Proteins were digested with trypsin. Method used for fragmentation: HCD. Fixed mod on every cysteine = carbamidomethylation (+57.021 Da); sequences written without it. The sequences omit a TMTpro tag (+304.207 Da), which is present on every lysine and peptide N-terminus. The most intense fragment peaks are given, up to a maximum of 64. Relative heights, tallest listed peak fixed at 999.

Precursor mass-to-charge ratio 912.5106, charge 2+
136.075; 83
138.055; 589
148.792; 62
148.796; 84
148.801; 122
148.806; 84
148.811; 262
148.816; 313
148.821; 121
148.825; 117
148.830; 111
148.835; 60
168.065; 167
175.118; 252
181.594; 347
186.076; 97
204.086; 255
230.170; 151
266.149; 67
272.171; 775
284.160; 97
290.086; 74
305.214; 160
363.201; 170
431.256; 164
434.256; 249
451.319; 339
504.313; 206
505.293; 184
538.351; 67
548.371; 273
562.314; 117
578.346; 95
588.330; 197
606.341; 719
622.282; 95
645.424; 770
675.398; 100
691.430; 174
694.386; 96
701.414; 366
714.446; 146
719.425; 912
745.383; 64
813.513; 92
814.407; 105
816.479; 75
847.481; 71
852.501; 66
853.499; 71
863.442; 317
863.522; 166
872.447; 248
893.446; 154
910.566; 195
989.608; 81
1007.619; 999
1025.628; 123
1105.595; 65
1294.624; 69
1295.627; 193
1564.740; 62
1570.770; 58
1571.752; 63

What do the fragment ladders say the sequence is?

With m/z 912.5106 and charge 2+, the precursor has a neutral mass of 1823.007 Da.

y ions read from the C-terminal end; the starting point is water plus a proton (19.018):
y1 451.319: +432.301 = K(+304.21)
y2 548.371: +97.052 = P
y3 645.424: +97.053 = P
y? 1105.595: +460.171 = an open gap
MH+ exceeds the last y ion by 718.42, corresponding to an open gap

Start at 1.007 (a proton) and follow the b series from the N-terminus:
b1 434.256: +433.249 = E with the terminal +304.21
b2 505.293: +71.037 = A
b3 606.341: +101.048 = T
b4 719.425: +113.084 = L/I
b5 816.479: +97.054 = P

The complement of y 645.424 lies 363.12 from b 816.479: an open gap

These singly charged ions give only part of the sequence: EATLP[363.12 Da]PPK. L is written for L/I.

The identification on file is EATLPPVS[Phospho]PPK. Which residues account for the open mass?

363.12: PVS[Phospho], 363.120 by calculation
Whole peptide: calculated 1823.009 Da, measured 1823.007.

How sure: 99%
Matched peaks: 1007.619 -> y7-H3PO4, 719.425 -> b4, 645.424 -> y3, 606.341 -> b3, 701.414 -> b4-H2O, 451.319 -> y1, 548.371 -> y2, 434.256 -> b1, 504.313 -> y7-H3PO4++, 588.330 -> b3-H2O, 910.566 -> y6-H3PO4, 505.293 -> b2, 691.430 -> a4, 863.522 -> parent-H3PO4++, 305.214 -> cleaved tag, 714.446 -> y4-H3PO4, 578.346 -> a3, 813.513 -> y5-H3PO4, 816.479 -> b5, 1105.595 -> y7